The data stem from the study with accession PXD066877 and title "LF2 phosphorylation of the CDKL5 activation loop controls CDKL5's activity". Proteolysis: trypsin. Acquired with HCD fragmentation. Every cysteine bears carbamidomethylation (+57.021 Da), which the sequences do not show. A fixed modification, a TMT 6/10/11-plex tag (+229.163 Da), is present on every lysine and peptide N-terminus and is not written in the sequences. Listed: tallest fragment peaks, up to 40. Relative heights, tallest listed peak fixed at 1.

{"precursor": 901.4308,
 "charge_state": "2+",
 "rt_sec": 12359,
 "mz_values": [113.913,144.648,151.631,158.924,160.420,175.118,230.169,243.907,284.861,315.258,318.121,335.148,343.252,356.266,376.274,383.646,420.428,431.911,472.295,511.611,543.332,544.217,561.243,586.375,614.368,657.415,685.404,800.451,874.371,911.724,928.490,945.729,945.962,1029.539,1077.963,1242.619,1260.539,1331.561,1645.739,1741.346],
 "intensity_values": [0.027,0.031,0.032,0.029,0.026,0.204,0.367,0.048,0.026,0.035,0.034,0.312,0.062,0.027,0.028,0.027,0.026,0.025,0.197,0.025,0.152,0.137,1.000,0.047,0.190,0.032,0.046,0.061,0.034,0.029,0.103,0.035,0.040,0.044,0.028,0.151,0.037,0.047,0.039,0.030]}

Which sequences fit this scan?
1. LEAAANETPDPECR (99%)

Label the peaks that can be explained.
y1	175.118
whole tag	230.169
a1	315.258
y2-NH3	318.121
y2	335.148
b1	343.252
b2	472.295
b3	543.332
y4-NH3	544.217
y4	561.243
a4	586.375
b4	614.368
a5	657.415
b5	685.404
y7	874.371
b7	928.490
b8	1029.539

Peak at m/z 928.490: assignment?
The peak at m/z 928.490 is b7: the first 7 residues (LEAAANE), charge 1+.

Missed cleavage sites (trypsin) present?
No, none.

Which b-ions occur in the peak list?
b1, b2, b3, b4, b5, b7 and b8.